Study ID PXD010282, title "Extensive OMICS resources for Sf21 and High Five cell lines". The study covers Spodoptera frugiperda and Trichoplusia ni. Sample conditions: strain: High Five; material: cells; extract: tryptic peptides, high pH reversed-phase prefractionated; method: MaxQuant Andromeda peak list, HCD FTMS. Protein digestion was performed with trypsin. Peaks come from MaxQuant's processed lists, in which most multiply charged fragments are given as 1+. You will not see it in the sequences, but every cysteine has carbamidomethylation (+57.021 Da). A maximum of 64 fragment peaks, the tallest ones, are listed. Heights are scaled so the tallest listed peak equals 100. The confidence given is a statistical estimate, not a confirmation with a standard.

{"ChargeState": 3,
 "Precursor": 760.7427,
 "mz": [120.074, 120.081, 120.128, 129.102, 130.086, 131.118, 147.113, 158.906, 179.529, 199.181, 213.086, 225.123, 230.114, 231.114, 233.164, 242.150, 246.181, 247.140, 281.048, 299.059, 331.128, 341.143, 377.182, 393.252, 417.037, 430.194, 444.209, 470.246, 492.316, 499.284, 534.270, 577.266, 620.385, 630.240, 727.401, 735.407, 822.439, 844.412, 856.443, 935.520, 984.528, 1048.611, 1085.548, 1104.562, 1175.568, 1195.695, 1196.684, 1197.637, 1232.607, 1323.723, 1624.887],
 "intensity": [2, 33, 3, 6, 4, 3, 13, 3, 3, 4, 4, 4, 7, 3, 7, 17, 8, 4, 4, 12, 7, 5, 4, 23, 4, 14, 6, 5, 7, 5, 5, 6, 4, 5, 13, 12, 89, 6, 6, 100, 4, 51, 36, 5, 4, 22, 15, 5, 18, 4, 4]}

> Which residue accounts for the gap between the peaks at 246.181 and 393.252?
The gap is 147.071, which matches phenylalanine (F), residue mass 147.068.

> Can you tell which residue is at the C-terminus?
Lysine [K].

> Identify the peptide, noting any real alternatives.
IQKEEVETQFLLSDQVFVK
Match probability: 0.99

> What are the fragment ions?
  147.113 y1
  246.181 y2
  393.252 y3
  492.316 y4
  620.385 y5
  735.407 y6
  822.439 y7
  935.520 y8
  1048.611 y9
  1195.695 y10
  1323.723 y11
  242.150 b2
  499.284 b4
  727.401 b6
  856.443 b7
  1085.548 b9
  1232.607 b10
  129.102 y1-H2O
  130.086 y1-NH3
  225.123 b2-NH3
  470.246 b8-H2O++
  534.270 b9-H2O++
  230.114 internal TQ
  331.128 internal SDQ
  377.182 internal TQF
  430.194 internal SDQV
  444.209 internal LSDQ
  120.081 Imm-F

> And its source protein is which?
Prefoldin subunit 3 (LOC113497980, A0A7E5VZ63, Trichoplusia ni), residues 86 to 104.